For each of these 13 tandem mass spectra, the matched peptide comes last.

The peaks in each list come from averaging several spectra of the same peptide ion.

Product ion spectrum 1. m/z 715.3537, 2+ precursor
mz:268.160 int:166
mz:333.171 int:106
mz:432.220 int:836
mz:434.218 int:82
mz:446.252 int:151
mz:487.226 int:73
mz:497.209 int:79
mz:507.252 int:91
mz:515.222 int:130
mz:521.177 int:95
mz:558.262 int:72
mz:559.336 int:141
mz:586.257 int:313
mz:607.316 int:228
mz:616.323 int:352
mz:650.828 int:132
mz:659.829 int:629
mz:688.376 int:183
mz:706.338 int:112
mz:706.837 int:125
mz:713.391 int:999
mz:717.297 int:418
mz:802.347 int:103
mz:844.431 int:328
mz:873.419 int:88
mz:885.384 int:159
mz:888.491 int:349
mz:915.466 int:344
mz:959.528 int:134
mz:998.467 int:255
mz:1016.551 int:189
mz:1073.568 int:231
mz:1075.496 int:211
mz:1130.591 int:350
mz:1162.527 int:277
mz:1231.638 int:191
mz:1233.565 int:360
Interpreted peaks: 432.220 = y4+; 713.391 = y7+; 844.431 = y8+; 915.466 = y9+; 1075.496 = y10+; 1162.527 = y11+; 1233.565 = y12+; 268.160 = b3+; 515.222 = b5+; 586.257 = b6+; 717.297 = b7+; 885.384 = b9+; 998.467 = b10+; 497.209 = b5-H2O+; 487.226 = a5+; 558.262 = a6+; 706.338 = p-H2O++; 706.837 = p-NH3++
Rank 1: PVASC[Carbamidomethyl]AMPALPGMK
Assignment confidence: 0.99

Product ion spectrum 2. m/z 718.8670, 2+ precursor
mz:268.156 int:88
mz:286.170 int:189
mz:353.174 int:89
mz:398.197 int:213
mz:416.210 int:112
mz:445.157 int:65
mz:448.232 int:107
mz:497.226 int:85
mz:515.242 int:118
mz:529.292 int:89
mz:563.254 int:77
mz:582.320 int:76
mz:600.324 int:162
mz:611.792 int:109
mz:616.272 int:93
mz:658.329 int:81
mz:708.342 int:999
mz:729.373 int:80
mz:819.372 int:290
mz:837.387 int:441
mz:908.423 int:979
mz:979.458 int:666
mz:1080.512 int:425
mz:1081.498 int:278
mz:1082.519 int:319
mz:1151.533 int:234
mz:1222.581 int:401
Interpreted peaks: 448.232 = y4+; 708.342 = y6+; 837.387 = y7+; 908.423 = y8+; 979.458 = y9+; 1080.512 = y10+; 1151.533 = y11+; 1222.581 = y12+; 611.792 = y12++; 286.170 = b3+; 529.292 = b6+; 600.324 = b7+; 729.373 = b8+; 819.372 = y7-H2O+; 268.156 = b3-H2O+; 582.320 = b7-H2O+; 1081.498 = y10+ 13C; 1082.519 = y10+ 13C2
Rank 1: LTAATAAEPYDSVK
Assignment confidence: 0.99

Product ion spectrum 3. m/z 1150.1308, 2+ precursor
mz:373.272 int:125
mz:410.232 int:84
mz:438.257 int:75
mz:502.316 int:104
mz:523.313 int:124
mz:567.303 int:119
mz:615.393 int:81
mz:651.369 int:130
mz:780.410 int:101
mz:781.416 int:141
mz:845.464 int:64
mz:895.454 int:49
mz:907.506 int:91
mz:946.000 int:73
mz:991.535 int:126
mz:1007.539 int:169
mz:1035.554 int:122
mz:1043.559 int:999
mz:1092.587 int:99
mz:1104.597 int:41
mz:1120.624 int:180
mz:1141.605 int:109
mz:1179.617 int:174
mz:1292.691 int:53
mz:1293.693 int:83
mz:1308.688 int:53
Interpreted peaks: 373.272 = y3+; 502.316 = y4+; 615.393 = y5+; 991.535 = y8+; 1092.587 = y9+; 1179.617 = y10+; 1292.691 = y11+; 1043.559 = y18++; 410.232 = b4+; 523.313 = b5+; 651.369 = b6+; 780.410 = b7+; 1007.539 = b9+; 1120.624 = b10+; 1308.688 = b12+; 1141.605 = p-NH3++; 438.257 = int(PVLQ); 567.303 = int(PVLQE); 1293.693 = y11+ 13C
Rank 1: NVPVLQENLLSTFDNLELLK
Assignment confidence: 0.99

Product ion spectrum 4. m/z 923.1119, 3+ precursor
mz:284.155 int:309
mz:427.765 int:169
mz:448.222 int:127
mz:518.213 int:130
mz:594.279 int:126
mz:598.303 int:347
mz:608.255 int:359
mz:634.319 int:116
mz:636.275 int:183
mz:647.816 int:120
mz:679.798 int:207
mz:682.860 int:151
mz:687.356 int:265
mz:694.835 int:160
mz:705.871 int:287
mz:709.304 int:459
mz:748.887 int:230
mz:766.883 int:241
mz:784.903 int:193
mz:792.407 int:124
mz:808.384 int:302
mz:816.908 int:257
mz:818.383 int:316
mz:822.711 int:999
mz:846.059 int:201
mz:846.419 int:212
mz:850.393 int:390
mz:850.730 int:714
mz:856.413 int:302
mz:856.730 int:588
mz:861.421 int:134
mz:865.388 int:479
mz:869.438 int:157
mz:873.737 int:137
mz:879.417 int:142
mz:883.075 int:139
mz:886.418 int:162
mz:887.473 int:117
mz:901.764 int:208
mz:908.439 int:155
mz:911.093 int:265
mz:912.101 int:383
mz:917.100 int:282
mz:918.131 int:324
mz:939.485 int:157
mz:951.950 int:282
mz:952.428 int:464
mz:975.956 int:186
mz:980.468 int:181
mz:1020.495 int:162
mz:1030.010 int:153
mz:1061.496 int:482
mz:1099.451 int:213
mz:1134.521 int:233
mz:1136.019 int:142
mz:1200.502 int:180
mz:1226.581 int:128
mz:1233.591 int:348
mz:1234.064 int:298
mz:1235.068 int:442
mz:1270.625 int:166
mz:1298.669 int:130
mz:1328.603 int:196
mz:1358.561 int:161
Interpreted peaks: 448.222 = y3+; 608.255 = y4+; 709.304 = y5+; 808.384 = y6+; 865.388 = y7+; 952.428 = y8+; 1099.451 = y9+; 1200.502 = y10+; 636.275 = y11++; 1358.561 = y12+; 679.798 = y12++; 861.421 = y15++; 1134.521 = y20++; 1233.591 = y22++; 822.711 = y22+++; 748.887 = b14++; 908.439 = b17++; 951.950 = b18++; 980.468 = b19++; 1030.010 = b20++; 284.155 = b3-H2O+; 901.764 = p-CH4SO+++; 917.100 = p-H2O+++; 518.213 = int(PTFGD)
Rank 1: LSTPTFGDLNHLISATM[Oxidation]SGVTC[Carbamidomethyl]C[Carbamidomethyl]LR
Assignment confidence: 0.99

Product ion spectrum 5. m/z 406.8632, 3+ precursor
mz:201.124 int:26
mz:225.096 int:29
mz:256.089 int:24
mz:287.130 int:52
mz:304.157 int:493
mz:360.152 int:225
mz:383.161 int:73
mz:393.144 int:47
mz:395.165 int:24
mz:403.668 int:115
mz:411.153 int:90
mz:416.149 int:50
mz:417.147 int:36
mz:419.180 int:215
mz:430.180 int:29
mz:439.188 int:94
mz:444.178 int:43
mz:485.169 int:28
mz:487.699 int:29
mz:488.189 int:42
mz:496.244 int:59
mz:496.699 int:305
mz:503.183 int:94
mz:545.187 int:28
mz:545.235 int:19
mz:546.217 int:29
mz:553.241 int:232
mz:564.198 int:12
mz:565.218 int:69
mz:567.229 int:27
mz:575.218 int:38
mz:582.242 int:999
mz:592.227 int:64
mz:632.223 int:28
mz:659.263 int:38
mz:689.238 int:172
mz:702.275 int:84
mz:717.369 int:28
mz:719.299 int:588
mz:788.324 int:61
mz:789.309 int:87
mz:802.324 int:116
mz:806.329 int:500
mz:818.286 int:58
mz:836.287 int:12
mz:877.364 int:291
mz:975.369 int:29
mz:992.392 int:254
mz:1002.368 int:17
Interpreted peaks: 304.157 = y2+; 419.180 = y3+; 582.242 = y4+; 719.299 = y5+; 360.152 = y5++; 806.329 = y6+; 403.668 = y6++; 877.364 = y7+; 439.188 = y7++; 992.392 = y8+; 496.699 = y8++; 553.241 = y9++; 287.130 = y2-NH3+; 565.218 = y4-NH3+; 702.275 = y5-NH3+; 788.324 = y6-H2O+; 789.309 = y6-NH3+; 430.180 = y7-H2O++; 975.369 = y8-NH3+; 487.699 = y8-H2O++; 488.189 = y8-NH3++; 225.096 = int(SH); 411.153 = int(DASH); 416.149 = int(HYD); 503.183 = int(SHYD); 545.187 = int(HYDE)
Rank 1: LLDASHYDER
Assignment confidence: 0.99

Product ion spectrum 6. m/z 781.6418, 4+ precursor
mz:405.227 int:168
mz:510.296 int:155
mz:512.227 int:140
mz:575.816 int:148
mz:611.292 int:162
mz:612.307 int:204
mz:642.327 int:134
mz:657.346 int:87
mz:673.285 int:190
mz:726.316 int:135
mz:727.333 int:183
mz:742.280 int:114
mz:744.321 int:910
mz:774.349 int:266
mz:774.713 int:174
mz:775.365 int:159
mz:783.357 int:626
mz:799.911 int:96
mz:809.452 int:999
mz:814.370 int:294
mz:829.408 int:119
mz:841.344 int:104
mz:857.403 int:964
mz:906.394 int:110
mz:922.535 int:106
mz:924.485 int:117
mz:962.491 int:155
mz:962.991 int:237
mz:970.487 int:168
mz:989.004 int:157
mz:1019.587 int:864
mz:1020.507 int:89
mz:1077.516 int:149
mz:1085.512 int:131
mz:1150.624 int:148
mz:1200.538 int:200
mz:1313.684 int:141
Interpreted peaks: 809.452 = y7+; 405.227 = y7++; 922.535 = y8+; 1019.587 = y9+; 510.296 = y9++; 1150.624 = y10+; 575.816 = y10++; 1313.684 = y11+; 657.346 = y11++; 799.911 = y14++; 962.491 = y17++; 1077.516 = y19++; 673.285 = b6+; 744.321 = b7+; 857.403 = b8+; 970.487 = b9+; 1085.512 = b10+; 1200.538 = b11+; 726.316 = b7-H2O+; 829.408 = a8+; 512.227 = int(PDIDA); 611.292 = int(PDIDAV); 962.991 = y17++ 13C
Rank 1: LHGSYDALLDDPDIDAVYMPLPTSLHVR
Assignment confidence: 0.90

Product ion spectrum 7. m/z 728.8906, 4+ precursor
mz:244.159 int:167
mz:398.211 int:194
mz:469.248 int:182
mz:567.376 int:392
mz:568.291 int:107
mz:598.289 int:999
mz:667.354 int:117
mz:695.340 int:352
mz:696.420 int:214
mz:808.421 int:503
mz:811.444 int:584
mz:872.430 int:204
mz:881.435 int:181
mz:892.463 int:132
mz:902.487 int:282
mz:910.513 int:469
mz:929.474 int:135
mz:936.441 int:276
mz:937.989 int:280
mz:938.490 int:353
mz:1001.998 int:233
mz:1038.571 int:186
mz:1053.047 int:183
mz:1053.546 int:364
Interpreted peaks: 244.159 = y2+; 567.376 = y5+; 696.420 = y6+; 811.444 = y7+; 910.513 = y8+; 1038.571 = y9+; 902.487 = y16++; 1053.047 = y19++; 398.211 = b3+; 469.248 = b4+; 598.289 = b5+; 695.340 = b6+; 808.421 = b7+; 881.435 = b16++; 937.989 = b17++; 1001.998 = b18++; 929.474 = y17-NH3++; 872.430 = b16-H2O++; 667.354 = a6+; 938.490 = b17++ 13C; 1053.546 = y19++ 13C
Rank 1: LHFAEPITEAEVIHSSLQVDEPLIPK
Assignment confidence: 0.99

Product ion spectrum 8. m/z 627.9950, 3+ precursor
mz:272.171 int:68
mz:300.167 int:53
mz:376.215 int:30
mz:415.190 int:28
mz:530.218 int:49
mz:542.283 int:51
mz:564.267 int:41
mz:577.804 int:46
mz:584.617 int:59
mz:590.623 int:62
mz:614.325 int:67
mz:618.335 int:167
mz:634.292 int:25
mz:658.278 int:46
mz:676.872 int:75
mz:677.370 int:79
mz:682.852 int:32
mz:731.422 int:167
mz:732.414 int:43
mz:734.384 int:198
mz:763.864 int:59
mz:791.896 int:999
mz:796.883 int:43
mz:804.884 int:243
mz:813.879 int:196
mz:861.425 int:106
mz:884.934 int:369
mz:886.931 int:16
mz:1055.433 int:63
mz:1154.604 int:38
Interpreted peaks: 542.283 = y10++; 1154.604 = y11+; 577.804 = y11++; 676.872 = y13++; 734.384 = y14++; 791.896 = y15++; 884.934 = y16++; 300.167 = b2+; 415.190 = b3+; 530.218 = b4+; 618.335 = y12-H2O++; 272.171 = a2+; 677.370 = y13++ 13C
Rank 1: LWDDVVAGPRPETGLEK
Assignment confidence: 0.90

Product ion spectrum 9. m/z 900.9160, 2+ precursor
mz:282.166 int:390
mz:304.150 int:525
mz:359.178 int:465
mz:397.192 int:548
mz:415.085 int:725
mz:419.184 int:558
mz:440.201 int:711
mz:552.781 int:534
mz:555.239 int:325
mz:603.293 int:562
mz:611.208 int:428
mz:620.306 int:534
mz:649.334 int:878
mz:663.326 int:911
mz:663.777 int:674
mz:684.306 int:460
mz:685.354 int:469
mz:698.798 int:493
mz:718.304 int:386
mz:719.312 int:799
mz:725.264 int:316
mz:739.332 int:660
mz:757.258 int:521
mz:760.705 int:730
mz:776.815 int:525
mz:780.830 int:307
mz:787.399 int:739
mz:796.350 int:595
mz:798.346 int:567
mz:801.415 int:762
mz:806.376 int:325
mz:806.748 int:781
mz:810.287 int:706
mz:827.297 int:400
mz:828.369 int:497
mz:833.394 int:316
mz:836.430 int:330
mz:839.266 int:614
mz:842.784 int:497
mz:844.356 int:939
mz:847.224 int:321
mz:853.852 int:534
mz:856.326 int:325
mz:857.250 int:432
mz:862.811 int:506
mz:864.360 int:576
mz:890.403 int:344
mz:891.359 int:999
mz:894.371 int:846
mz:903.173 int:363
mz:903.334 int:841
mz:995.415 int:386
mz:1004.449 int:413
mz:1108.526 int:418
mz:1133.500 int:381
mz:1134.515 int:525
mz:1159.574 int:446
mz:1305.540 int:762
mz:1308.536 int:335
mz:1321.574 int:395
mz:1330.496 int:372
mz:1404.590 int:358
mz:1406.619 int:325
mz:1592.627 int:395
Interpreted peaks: 304.150 = y2+; 419.184 = y3+; 603.293 = y5+; 833.394 = y7+; 890.403 = y8+; 1004.449 = y9+; 1133.500 = y10+; 1305.540 = y12+; 1404.590 = y13+; 844.356 = y16++; 282.166 = b3+; 397.192 = b4+; 894.371 = b9-NH3+; 1134.515 = y10+ 13C
Rank 1: LPADVGDENGETAIDER
Assignment confidence: 0.99

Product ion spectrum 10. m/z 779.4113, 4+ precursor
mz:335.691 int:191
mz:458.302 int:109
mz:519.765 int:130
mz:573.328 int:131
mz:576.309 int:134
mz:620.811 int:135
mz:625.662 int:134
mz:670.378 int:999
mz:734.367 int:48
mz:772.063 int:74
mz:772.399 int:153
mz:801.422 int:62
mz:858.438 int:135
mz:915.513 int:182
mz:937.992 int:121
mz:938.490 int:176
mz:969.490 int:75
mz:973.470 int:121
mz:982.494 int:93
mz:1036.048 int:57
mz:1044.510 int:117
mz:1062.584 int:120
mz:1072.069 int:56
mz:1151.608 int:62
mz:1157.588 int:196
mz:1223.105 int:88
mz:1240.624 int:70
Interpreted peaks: 458.302 = y4+; 573.328 = y5+; 670.378 = y6+; 335.691 = y6++; 801.422 = y7+; 858.438 = y8+; 973.470 = y9+; 1044.510 = y10+; 1240.624 = y12+; 620.811 = y12++; 982.494 = y19++; 519.765 = b8++; 1151.608 = b9+; 576.309 = b9++; 937.992 = b16++; 625.662 = b16+++; 1036.048 = b18++; 1157.588 = b21++; 772.063 = b21+++; 1223.105 = b22++; 772.399 = b21+++ 13C; 938.490 = b16++ 13C
Rank 1: LPWVIYHELPTAGHLFPVADGMPDAIVR
Assignment confidence: 0.90

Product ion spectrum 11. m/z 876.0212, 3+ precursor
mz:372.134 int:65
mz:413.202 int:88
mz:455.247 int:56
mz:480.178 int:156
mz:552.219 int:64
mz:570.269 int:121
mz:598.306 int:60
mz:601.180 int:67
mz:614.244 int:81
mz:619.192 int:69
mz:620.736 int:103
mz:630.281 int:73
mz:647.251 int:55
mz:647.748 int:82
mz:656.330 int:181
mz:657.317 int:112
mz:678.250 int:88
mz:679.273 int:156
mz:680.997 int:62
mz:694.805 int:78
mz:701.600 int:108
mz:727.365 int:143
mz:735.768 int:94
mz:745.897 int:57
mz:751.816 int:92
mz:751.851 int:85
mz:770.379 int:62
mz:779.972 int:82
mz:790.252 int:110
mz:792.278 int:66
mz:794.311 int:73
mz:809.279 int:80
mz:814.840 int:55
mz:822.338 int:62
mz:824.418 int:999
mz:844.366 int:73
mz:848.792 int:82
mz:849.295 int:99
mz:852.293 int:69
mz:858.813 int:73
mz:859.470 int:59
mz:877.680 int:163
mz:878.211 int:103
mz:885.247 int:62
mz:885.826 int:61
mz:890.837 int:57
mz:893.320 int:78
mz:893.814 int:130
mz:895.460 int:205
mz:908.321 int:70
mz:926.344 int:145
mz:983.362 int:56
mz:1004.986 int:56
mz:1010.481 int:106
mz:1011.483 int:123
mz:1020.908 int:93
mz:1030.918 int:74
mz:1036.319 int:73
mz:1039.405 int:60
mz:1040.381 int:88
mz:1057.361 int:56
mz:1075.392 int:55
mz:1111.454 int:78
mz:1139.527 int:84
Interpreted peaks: 455.247 = y5+; 656.330 = y8+; 727.365 = y9+; 824.418 = y10+; 895.460 = y11+; 1010.481 = y12+; 1139.527 = y13+; 570.269 = y13++; 822.338 = y19++; 552.219 = b5+; 926.344 = b9+; 983.362 = b10+; 1040.381 = b11+; 908.321 = b9-H2O+; 1011.483 = y12+ 13C
Rank 1: MYQ[Deamidated]GAGADMGGSGGMDEDAPAGSGGPGPK
Assignment confidence: 0.90

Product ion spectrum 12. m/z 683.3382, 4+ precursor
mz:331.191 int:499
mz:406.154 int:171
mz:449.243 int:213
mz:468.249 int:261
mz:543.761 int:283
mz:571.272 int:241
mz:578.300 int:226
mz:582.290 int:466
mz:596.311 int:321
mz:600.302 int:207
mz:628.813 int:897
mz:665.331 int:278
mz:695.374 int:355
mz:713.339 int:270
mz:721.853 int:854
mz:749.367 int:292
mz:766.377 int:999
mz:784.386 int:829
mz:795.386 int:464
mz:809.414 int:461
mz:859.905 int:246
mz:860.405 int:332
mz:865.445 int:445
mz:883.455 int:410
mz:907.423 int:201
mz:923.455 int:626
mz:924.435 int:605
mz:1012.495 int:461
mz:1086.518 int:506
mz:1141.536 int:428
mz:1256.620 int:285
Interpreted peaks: 331.191 = y3+; 468.249 = y4+; 582.290 = y5+; 695.374 = y6+; 809.414 = y7+; 923.455 = y8+; 1086.518 = y9+; 543.761 = y9++; 600.302 = y10++; 1256.620 = y11+; 628.813 = y11++; 721.853 = y12++; 795.386 = y13++; 859.905 = y14++; 449.243 = b4+; 596.311 = b5+; 784.386 = b7+; 883.455 = b8+; 1012.495 = b9+; 1141.536 = b10+; 571.272 = b10++; 713.339 = y12-NH3++; 578.300 = b5-H2O+; 665.331 = b6-H2O+; 865.445 = b8-H2O+; 406.154 = int(EEF); 860.405 = y14++ 13C
Rank 1: PIHTFSTVEEFWGLYNNINHPSK
Assignment confidence: 0.99

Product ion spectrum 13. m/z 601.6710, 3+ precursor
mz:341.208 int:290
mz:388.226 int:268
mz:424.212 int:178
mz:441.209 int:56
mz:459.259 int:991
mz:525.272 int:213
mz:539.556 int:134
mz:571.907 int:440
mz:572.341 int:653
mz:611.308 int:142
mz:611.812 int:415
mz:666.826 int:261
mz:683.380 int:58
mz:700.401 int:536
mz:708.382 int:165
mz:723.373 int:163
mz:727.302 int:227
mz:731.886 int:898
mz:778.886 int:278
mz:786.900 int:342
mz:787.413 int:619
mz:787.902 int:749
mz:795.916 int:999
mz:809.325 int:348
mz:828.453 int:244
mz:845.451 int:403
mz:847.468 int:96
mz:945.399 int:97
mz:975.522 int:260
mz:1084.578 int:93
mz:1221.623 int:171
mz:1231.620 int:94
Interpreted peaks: 388.226 = y4+; 459.259 = y5+; 572.341 = y6+; 700.401 = y7+; 828.453 = y8+; 1084.578 = y10+; 1221.623 = y11+; 611.308 = y11++; 731.886 = y13++; 795.916 = y14++; 845.451 = y15++; 341.208 = b3+; 847.468 = b7+; 975.522 = b8+; 1231.620 = b10+; 708.382 = b12++; 683.380 = y7-NH3+; 666.826 = y12-NH3++; 723.373 = y13-NH3++; 787.413 = y14-NH3++; 787.902 = y14-NH3++ 13C
Rank 1: LVQLQHQQQQLAAAAR
Assignment confidence: 0.99

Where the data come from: Origin (species): Zea mays. Fragmented using CID.